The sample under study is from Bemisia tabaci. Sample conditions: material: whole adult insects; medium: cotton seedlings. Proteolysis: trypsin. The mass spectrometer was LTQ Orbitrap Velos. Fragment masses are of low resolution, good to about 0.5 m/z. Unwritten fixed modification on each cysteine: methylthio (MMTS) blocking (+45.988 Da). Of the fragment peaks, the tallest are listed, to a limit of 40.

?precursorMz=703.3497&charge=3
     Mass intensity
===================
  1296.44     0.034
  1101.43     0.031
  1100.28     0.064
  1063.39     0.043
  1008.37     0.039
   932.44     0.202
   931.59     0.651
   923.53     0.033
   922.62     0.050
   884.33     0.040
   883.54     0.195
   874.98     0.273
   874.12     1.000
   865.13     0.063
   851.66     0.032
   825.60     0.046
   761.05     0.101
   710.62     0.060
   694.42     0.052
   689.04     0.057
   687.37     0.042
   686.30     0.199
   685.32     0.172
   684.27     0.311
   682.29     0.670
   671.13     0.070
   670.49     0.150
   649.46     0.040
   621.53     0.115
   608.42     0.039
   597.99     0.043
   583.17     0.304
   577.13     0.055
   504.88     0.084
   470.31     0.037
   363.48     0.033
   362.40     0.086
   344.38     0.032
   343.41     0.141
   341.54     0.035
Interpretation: VM[+15.9949]DPETPKGEPVKPEDAPR
Conf.: 0.99
Theoretical neutral mass: 2107.0256 Da | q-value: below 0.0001 | From protein: Neurofilament heavy polypeptide-like protein (A0A7S5HG90) | Species: Bemisia tabaci | Order not fixed by the main ion series: P7-K8, G9-E10, P11-V12, P14-D16, A17-R19
Matched peaks: y9++ = 504.88 | y16+++ = 583.17 | y11++ = 597.99 | y17+++ = 621.53 | y18+++ = 670.49 | b6-H2O+ = 671.13 | y6+ = 684.27 | y6+ 13C = 685.32 | b6+ = 689.04 | y13++ = 710.62 | y14++ = 761.05 | y15++ = 825.60 | y16++ = 874.12 | b16++ = 883.54 | y17++ = 931.59 | y9+ = 1008.37 | b10+ = 1100.28 | b10+ 13C = 1101.43 | b12+ = 1296.44